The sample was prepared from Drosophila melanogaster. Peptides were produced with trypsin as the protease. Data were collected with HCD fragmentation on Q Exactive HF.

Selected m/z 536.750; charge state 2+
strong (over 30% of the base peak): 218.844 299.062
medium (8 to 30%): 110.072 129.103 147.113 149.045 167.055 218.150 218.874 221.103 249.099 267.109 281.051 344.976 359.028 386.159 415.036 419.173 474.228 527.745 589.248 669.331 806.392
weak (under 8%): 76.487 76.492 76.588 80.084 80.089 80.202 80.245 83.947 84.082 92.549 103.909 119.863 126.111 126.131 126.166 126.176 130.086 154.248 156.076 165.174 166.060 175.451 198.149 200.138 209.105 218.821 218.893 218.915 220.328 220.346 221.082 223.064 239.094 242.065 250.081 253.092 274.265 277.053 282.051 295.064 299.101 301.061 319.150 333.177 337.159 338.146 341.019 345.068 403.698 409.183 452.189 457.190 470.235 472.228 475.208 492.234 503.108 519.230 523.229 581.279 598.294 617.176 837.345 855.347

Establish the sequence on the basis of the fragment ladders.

The precursor, m/z 536.750 with charge state 2+, has neutral mass 1071.485 Da.

y ladder, starting at 19.018 for water plus a proton, read from the C-terminus:
y1 147.113: +128.095 = K
y2 218.150: +71.037 = A
y3 333.177: +115.027 = D
y4 470.235: +137.058 = H
y5 598.294: +128.059 = Q
y6 669.331: +71.037 = A
y7 806.392: +137.061 = H
MH+ minus the last y ion: 266.10 = a gap (could be E + H, in either order)

The b ladder begins at 1.007 (a proton) and is read from the N-terminus:
b2 267.109: +266.102 = a gap (could be E + H, in either order)
b4 475.208: +208.099 = a gap (could be A + H, in either order)
b? 855.347: +380.139 = a gap of unknown composition
Remainder from the last b ion to MH+ minus water: 199.14 = a gap (could be A + K, in either order)

These steps get as far as [gap 266.102]HAQHDAK, leaving the gaps open.

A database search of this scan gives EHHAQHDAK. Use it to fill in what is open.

Gap 266.102 -> EH (266.102)
Total: 1071.485 Da calculated, 1071.485 Da from the precursor.

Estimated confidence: confident, 99%
Annotated peaks: 147.11 = y1, 218.15 = y2, 333.18 = y3, 470.24 = y4, 598.29 = y5, 669.33 = y6, 806.39 = y7, 403.70 = y7^2+, 472.23 = y8^2+, 267.11 = b2, 475.21 = b4, 855.35 = b7, 129.10 = y1-H2O, 130.09 = y1-NH3, 200.14 = y2-H2O, 249.10 = b2-H2O, 386.16 = b3-H2O, 457.19 = b4-H2O, 837.35 = b7-H2O, 419.17 = b7-H2O^2+, 527.75 = prec-H2O^2+, 337.16 = internal HAQ, 452.19 = internal AQHD, 84.08 = immonium K-NH3, 110.07 = immonium H